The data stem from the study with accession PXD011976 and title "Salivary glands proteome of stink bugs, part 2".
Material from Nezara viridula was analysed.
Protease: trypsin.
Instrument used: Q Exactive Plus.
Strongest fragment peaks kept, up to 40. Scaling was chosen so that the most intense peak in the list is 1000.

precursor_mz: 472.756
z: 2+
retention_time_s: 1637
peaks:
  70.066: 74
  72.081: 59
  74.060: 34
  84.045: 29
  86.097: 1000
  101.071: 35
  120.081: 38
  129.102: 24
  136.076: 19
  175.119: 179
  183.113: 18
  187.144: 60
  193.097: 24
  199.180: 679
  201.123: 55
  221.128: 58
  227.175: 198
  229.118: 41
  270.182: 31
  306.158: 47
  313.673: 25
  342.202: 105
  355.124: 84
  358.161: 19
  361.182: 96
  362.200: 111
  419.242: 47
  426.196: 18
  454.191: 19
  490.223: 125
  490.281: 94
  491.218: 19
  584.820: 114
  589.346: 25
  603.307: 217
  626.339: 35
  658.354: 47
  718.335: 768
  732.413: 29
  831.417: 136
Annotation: 175.119 [y1], 361.182 [y3], 490.223 [y4], 603.307 [y5], 718.335 [y6], 831.417 [y7], 227.175 [b2], 342.202 [b3], 199.180 [a2], 201.123 [internal LD-CO], 229.118 [internal LD], 358.161 [internal DLE], 84.045 [imm(E-H2O)], 86.097 [imm(L/I)]
Sequences that fit:
1. LLDLEADR: 99%
Molecular formula: C40H69N11O15 | Theoretical neutral mass: 943.4975 Da | Explained intensity: 75% | Backbone bonds with an ion: 6 of 7 | Protein match: Lamin Dm0 (NEZAVI_LOCUS4859, A0A9P0ECP2) | Protein positions: 325-332 | Precursor neutral mass: 943.497 Da